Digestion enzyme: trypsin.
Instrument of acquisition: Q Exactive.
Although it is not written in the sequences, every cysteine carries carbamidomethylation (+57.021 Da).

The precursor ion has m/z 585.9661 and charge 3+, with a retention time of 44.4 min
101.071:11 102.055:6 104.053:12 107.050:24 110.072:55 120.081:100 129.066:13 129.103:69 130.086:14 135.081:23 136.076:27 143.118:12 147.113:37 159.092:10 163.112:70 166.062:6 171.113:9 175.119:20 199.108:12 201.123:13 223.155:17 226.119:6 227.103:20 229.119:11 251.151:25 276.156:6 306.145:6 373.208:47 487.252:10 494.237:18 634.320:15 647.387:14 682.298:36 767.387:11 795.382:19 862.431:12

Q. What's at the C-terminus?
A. That is lysine (K).

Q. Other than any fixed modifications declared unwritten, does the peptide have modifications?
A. No, none to report.

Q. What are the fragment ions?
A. {"101.071": "immonium Q", "102.055": "immonium E", "104.053": "immonium M", "110.072": "immonium H", "120.081": "immonium F", "129.103": "y1-H2O", "130.086": "y1-NH3", "143.118": "internal GL-CO", "147.113": "y1", "171.113": "internal GL", "199.108": "internal PE-CO", "201.123": "internal DL-CO", "223.155": "a2", "227.103": "internal PE", "229.119": "internal DL", "251.151": "b2", "276.156": "y2", "373.208": "y3", "487.252": "y4", "494.237": "b4", "634.320": "y5", "682.298": "b6", "767.387": "a7", "795.382": "b7", "862.431": "y7"}

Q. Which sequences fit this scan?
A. HLQDMGLVDLFNPEK (near certain, 99%)

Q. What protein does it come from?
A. Antithrombin-III (SERPINC1, A0A9L0S3J2), residues 428 to 442.